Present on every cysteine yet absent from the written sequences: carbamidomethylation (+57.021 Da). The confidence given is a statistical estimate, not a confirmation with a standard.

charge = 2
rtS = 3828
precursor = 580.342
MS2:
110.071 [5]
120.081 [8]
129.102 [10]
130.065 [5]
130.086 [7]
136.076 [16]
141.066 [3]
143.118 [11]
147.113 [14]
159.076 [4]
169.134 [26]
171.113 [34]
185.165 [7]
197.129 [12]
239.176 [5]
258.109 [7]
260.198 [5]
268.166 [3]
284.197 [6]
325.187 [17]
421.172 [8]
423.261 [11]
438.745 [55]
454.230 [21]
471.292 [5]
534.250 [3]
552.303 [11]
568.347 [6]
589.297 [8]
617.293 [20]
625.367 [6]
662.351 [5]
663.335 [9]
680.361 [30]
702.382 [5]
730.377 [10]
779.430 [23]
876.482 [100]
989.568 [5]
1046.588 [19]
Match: IGLPVQEYLK, 0.99
Modifications: none
Elemental formula: C55H90N12O15
Calculated mass: 1158.6649 Da
Share of listed intensity explained: 88%
Bond coverage: 9 of 9
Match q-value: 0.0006
Source protein: Cupin domain-containing protein (GQ588_08050, A0A857DKB2)
Protein's organism: Dehalobacter restrictus
Precursor neutral mass: 1158.669 Da
Stretches of unproven order: none
Fragment ions: 129.102 is y1-H2O; 130.086 is y1-NH3; 136.076 is immonium Y; 143.118 is a2; 147.113 is y1; 169.134 is int. PV-CO; 171.113 is b2; 197.129 is int. PV; 258.109 is int. QE; 260.198 is y2; 268.166 is int. GLP; 284.197 is b3; 325.187 is int. PVQ; 421.172 is int. QEY; 423.261 is y3; 438.745 is y7++; 454.230 is int. PVQE; 552.303 is y4; 617.293 is int. PVQEY; 662.351 is y5-H2O; 663.335 is y5-NH3; 680.361 is y5; 730.377 is int. PVQEYL; 779.430 is y6; 876.482 is y7; 989.568 is y8; 1046.588 is y9

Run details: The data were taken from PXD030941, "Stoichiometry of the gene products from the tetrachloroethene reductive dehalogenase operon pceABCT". Taxonomy: Dehalobacter restrictus. For digestion, trypsin was used. Setup: Orbitrap Exploris 480, HCD.